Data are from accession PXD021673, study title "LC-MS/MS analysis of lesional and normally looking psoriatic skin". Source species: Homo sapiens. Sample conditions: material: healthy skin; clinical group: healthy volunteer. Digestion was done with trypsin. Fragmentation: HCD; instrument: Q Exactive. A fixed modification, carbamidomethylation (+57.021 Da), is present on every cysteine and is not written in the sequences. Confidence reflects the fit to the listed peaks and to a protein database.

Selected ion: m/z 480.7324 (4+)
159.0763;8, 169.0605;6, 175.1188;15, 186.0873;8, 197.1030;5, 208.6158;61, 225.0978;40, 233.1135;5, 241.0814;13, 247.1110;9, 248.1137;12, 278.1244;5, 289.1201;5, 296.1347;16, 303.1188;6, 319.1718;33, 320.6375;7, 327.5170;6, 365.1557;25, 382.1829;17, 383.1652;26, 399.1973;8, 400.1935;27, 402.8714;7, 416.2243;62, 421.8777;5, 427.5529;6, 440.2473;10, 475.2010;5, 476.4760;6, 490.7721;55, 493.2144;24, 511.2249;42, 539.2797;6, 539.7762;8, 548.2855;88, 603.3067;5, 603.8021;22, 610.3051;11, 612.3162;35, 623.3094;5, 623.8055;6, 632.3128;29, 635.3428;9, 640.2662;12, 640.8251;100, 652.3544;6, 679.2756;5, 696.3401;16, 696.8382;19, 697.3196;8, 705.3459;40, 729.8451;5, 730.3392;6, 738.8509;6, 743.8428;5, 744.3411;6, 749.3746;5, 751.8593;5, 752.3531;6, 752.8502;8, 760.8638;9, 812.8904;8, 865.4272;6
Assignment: HSASQEGQDTIRGHPGSR
Posterior probability: 0.99
Mods: none
Elemental formula: C76H122N30O29
Calculated mass: 1918.8994 Da
Intensity explained: 84%
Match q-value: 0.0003
Source protein: Filaggrin (FLG, P20930)
Protein positions: 3748-3765
Protein's organism: Homo sapiens
Observed mass: 1918.900 Da
Labelled peaks: [(175.1188, "y1"), (319.1718, "y3"), (416.2243, "y4"), (208.6158, "y4²⁺"), (610.3051, "y6"), (440.2473, "y8²⁺"), (490.7721, "y9²⁺"), (327.5170, "y9³⁺"), (548.2855, "y10²⁺"), (612.3162, "y11²⁺"), (640.8251, "y12²⁺"), (427.5529, "y12³⁺"), (705.3459, "y13²⁺"), (812.8904, "y15²⁺"), (225.0978, "b2"), (296.1347, "b3"), (383.1652, "b4"), (511.2249, "b5"), (640.2662, "b6"), (320.6375, "b6²⁺"), (752.8502, "b14²⁺"), (399.1973, "y4-NH3"), (749.3746, "y7-NH3"), (539.2797, "y10-H2O²⁺"), (539.7762, "y10-NH3²⁺"), (603.3067, "y11-H2O²⁺"), (603.8021, "y11-NH3²⁺"), (632.3128, "y12-NH3²⁺"), (696.3401, "y13-H2O²⁺"), (696.8382, "y13-NH3²⁺"), (760.8638, "y14-NH3²⁺"), (278.1244, "b3-H2O"), (365.1557, "b4-H2O"), (493.2144, "b5-H2O"), (247.1110, "b5-H2O²⁺"), (679.2756, "b7-H2O"), (743.8428, "b14-H2O²⁺"), (197.1030, "a2"), (476.4760, "parent-NH3⁴⁺"), (159.0763, "internal-SA"), (186.0873, "internal-GQ"), (744.3411, "b14-H2O²⁺ iso1")]